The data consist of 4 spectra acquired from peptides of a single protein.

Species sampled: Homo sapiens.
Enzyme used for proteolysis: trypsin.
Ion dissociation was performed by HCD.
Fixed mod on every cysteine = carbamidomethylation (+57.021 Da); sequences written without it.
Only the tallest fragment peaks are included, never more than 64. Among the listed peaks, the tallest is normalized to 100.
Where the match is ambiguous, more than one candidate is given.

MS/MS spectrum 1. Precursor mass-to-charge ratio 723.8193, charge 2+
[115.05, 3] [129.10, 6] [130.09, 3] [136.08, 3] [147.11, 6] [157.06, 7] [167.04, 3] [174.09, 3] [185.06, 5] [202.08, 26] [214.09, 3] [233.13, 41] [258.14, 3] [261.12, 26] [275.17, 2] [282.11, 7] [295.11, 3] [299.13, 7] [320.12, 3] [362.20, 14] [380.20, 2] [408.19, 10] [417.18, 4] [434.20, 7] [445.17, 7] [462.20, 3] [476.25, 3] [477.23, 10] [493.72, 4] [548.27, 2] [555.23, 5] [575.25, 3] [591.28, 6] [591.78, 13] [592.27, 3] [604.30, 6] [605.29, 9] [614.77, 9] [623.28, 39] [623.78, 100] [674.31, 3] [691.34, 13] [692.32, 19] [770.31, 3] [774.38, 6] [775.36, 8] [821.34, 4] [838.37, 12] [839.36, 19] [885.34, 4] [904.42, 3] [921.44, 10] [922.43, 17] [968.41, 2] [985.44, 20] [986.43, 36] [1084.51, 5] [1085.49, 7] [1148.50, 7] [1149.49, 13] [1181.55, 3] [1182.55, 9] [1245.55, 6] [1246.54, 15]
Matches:
* SNPYFM[Oxidation]SGANSQK (secure)
Fragment annotation:
- 147.11: y1
- 275.17: y2
- 362.20: y3
- 476.25: y4
- 604.30: y6
- 691.34: y7
- 838.37: y8
- 985.44: y9
- 1148.50: y10
- 1245.55: y11
- 623.28: y11 2+
- 202.08: b2
- 299.13: b3
- 462.20: b4
- 129.10: y1-H2O
- 130.09: y1-NH3
- 258.14: y2-NH3
- 674.31: y7-NH3
- 774.38: y8-CH4SO
- 821.34: y8-NH3
- 921.44: y9-CH4SO
- 968.41: y9-NH3
- 1084.51: y10-CH4SO
- 1181.55: y11-CH4SO
- 591.28: y11-CH4SO 2+
- 614.77: y11-NH3 2+
- 185.06: b2-NH3
- 282.11: b3-NH3
- 445.17: b4-NH3
- 174.09: a2
- 434.20: a4
- 408.19: int PYF
- 555.23: int PYFM[Oxidation]
- 136.08: immonium Y

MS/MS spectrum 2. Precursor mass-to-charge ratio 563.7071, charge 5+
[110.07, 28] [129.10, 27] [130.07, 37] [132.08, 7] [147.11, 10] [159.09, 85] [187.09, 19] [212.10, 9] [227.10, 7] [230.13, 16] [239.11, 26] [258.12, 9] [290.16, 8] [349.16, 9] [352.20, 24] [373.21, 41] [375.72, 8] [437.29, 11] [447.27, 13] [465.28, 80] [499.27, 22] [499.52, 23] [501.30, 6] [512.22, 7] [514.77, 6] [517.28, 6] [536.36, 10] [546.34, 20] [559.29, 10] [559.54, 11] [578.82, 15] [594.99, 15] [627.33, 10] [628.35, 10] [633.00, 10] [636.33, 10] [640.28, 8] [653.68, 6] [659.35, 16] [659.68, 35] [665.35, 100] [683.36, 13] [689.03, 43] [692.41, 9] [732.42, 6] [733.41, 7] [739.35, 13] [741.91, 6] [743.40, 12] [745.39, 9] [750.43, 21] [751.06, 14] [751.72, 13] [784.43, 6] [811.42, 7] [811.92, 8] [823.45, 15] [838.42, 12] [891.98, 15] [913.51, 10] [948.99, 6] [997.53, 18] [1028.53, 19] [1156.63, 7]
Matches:
* HTLLVWAPNHYQVVKDGLNQKPEK (secure)
Fragment annotation:
- 147.11: y1
- 373.21: y3
- 501.30: y4
- 743.40: y6
- 913.51: y8
- 1028.53: y9
- 514.77: y9 2+
- 1156.63: y10
- 578.82: y10 2+
- 628.35: y11 2+
- 741.91: y13 2+
- 823.45: y14 2+
- 891.98: y15 2+
- 594.99: y15 3+
- 948.99: y16 2+
- 633.00: y16 3+
- 997.53: y17 2+
- 665.35: y17 3+
- 689.03: y18 3+
- 751.06: y19 3+
- 239.11: b2
- 352.20: b3
- 465.28: b4
- 750.43: b6
- 375.72: b6 2+
- 653.68: b17 3+
- 129.10: y1-H2O
- 733.41: y13-NH3 2+
- 447.27: b4-H2O
- 546.34: b5-H2O
- 732.42: b6-H2O
- 437.29: a4
- 212.10: int PN
- 227.10: int PE
- 230.13: int WA-CO
- 258.12: int WA
- 349.16: int PNH
- 512.22: int PNHY
- 640.28: int PNHYQ
- 739.35: int PNHYQV
- 110.07: immonium H
- 159.09: immonium W

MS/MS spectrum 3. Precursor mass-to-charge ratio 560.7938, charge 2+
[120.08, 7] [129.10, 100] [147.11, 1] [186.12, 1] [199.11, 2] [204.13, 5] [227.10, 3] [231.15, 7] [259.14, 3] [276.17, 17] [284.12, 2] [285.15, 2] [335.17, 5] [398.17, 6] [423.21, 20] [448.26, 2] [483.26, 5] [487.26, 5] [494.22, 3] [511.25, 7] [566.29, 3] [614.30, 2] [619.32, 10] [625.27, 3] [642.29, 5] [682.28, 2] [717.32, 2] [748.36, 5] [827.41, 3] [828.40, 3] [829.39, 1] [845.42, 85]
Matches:
* FKPQ[Deamidated]GNIMGK (probable)
Fragment annotation:
- 147.11: y1
- 204.13: y2
- 335.17: y3
- 448.26: y4
- 619.32: y6
- 748.36: y7
- 845.42: y8
- 423.21: y8 2+
- 487.26: y9 2+
- 276.17: b2
- 129.10: y1-H2O
- 186.12: y2-H2O
- 259.14: b2-NH3
- 199.11: int PQ[Deamidated]-CO
- 227.10: int PQ[Deamidated]
- 284.12: int PQ[Deamidated]G
- 285.15: int GNI
- 398.17: int PQ[Deamidated]GN
- 511.25: int PQ[Deamidated]GNI
- 642.29: int PQ[Deamidated]GNIM
- 120.08: immonium F

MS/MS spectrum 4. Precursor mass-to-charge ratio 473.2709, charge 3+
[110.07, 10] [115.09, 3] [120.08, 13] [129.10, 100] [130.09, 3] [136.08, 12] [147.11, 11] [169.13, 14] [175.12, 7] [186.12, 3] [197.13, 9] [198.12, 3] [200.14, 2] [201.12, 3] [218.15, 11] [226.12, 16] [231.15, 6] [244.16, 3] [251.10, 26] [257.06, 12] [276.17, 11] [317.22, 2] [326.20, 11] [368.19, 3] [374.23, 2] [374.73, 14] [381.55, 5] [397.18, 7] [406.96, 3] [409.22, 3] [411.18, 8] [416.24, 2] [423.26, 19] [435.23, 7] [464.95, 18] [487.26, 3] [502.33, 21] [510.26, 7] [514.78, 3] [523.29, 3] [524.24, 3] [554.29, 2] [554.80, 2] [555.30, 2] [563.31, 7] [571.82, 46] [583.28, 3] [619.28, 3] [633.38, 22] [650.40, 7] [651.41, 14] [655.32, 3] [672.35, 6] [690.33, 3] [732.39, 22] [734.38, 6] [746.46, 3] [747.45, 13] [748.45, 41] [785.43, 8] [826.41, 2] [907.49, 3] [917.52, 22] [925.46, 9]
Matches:
* FKPQGNIMGKVAK (secure)
Fragment annotation:
- 147.11: y1
- 218.15: y2
- 317.22: y3
- 502.33: y5
- 633.38: y6
- 746.46: y7
- 917.52: y9
- 523.29: y10 2+
- 571.82: y11 2+
- 381.55: y11 3+
- 276.17: b2
- 672.35: b6
- 785.43: b7
- 129.10: y1-H2O
- 130.09: y1-NH3
- 200.14: y2-H2O
- 201.12: y2-NH3
- 514.78: y10-NH3 2+
- 563.31: y11-NH3 2+
- 655.32: b6-NH3
- 397.18: int PQGN
- 510.26: int PQGNI
- 120.08: immonium F

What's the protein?
Solute carrier family 15 member 1 (SLC15A1, P46059).

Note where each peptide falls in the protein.
FKPQGNIMGK (226-235), FKPQGNIMGKVAK (226-238), HTLLVWAPNHYQVVKDGLNQKPEK (460-483), SNPYFMSGANSQK (694-706).

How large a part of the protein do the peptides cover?
50 of 708 residues; coverage 7%.